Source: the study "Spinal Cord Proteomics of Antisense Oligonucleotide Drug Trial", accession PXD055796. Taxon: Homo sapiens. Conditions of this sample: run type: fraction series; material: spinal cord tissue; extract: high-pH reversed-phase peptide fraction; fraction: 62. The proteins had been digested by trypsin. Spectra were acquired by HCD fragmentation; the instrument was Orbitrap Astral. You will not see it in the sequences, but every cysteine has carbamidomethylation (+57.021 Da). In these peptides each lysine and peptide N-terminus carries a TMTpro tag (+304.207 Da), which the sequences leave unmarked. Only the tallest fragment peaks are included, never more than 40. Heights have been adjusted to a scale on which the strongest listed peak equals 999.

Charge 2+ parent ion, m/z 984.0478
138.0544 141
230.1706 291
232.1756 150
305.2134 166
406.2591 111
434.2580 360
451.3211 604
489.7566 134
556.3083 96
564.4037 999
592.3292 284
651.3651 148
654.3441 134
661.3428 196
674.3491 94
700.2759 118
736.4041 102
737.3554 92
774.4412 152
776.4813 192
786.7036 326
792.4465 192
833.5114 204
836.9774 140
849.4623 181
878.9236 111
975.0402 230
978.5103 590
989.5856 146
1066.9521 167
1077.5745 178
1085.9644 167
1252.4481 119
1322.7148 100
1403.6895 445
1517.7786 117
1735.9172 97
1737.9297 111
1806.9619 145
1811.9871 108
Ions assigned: y(1)+ +K 451.3211, y(2)+ +L 564.4037, y(4)+ +PD 776.4813, y(5)+ +G 833.5114, y(7)+ +VG 989.5856, b(1)+ +E 434.2580, b(3)+ +GT 592.3292, b(5)+ +SL 792.4465, b(6)+ +G 849.4623, b(7)+ +E 978.5103, b(8)+ +V 1077.5745, b(12)+ 1403.6895, b(4)-H2O+ 661.3428, b(5)-H2O+ 774.4412, a(1)+ 406.2591, parent-H2O++ 975.0402, cleaved tag 305.2134
Possible sequences:
  EGTSLGEVGGPDLK	almost certain
Modifications: only the fixed ones
Calculated mass: 1966.0868 Da
Precursor error: -2.9 ppm
Backbone bonds with an ion: 10 of 13
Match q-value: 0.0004
Protein's organism: Homo sapiens
Neutral mass: 1966.081 Da
Order taken from the database: G2-T3, S4-L5, P11-D12